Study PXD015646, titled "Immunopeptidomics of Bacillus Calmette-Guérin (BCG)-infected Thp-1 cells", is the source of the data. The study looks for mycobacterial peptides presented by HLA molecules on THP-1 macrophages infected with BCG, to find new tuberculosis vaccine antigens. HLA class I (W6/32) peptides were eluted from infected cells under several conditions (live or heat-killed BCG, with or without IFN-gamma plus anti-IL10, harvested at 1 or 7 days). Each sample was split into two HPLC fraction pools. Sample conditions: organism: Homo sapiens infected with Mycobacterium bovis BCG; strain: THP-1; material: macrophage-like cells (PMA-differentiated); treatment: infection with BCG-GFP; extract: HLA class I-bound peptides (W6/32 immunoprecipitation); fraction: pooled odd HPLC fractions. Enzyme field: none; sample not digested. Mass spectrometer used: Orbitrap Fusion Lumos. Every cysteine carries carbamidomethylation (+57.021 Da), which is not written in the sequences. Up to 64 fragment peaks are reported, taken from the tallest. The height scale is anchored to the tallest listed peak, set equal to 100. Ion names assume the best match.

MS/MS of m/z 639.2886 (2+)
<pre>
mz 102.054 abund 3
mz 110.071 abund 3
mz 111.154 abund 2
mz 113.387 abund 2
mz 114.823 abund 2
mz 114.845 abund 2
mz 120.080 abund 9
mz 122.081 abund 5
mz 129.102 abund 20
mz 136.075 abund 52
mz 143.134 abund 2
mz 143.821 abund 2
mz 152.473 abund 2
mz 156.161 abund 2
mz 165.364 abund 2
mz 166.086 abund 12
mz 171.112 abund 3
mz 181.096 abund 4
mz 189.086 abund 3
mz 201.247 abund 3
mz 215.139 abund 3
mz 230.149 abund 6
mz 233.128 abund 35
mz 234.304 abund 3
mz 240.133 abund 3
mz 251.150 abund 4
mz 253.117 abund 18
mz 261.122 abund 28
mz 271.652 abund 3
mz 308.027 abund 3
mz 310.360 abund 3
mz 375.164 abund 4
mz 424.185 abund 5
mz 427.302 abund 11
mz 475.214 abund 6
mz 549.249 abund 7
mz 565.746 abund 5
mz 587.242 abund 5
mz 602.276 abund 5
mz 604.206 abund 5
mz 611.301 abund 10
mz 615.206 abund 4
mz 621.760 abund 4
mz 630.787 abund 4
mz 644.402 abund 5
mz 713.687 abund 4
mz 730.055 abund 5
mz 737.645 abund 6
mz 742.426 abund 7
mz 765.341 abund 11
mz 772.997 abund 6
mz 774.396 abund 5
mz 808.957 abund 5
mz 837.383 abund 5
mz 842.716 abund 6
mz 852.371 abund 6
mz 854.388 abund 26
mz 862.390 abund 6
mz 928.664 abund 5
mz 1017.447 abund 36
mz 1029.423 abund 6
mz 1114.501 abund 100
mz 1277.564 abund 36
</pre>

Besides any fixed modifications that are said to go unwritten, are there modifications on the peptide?
Modifications to report: none.

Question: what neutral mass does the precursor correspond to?
Computed: 1276.563 Da. Method: (m/z − 1.00728) × 2.

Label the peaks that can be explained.
immonium E = 102.054, immonium F = 120.080, immonium Y = 136.075, y(1) = 166.086, int TK = 230.149, a(2) = 233.128, y(2) = 253.117, b(2) = 261.122, int PYN = 375.164, b(3) = 424.185, y(5) = 611.301, y(7) = 854.388, y(8) = 1017.447, y(9) = 1114.501, prec = 1277.564

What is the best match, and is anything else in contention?
YPYNETKESF
Assignment confidence: 99%